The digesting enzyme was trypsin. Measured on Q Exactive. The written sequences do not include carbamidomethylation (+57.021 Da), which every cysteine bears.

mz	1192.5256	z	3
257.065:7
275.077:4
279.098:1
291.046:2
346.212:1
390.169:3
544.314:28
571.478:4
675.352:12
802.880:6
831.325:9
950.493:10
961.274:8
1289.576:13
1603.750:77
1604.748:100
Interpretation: DYIGTGSVYGTPDSGGECGVPYETYFQMPTQAK
Estimated probability: 0.60
Observed mass: 3574.555 Da
Annotated peaks: y13 isotope at 1604.75 | y13 at 1603.75 | y5 at 544.31 | y6 at 675.35 | y8 at 950.49 | int PYE at 390.17 | b2 at 279.10 | y3 at 346.21